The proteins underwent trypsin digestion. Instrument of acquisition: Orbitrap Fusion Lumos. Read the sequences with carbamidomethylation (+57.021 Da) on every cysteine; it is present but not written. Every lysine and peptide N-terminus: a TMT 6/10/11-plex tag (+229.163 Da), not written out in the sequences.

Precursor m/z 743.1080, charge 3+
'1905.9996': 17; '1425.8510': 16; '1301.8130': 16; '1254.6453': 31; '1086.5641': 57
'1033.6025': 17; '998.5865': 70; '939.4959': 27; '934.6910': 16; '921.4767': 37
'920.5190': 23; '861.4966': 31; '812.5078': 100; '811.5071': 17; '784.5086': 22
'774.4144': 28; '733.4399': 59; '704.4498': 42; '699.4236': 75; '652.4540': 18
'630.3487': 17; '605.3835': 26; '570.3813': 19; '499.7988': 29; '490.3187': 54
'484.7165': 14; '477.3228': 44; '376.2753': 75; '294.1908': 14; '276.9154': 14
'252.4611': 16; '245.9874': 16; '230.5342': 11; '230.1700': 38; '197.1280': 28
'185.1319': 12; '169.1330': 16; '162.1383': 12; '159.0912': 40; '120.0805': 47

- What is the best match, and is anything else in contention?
  VIQEIWPVLSETLNK
Certainty: very high
Other possibilities: n/a

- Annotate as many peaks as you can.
  y1 (376.2753); y2 (490.3187); y4 (704.4498); y6 (920.5190); y7 (1033.6025); b3 (570.3813); b4 (699.4236); b5 (812.5078); b6 (998.5865); a5 (784.5086); int(PV-CO) (169.1330); int(PV) (197.1280); imm. W (159.0912); intact tag (230.1700)

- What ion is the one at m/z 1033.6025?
  The peak at m/z 1033.6025 comes from y7, that is, the last 7 residues (LSETLNK), charge 1+.

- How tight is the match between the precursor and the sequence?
  From the calculated m/z, 743.1083, an error of -0.3 ppm follows.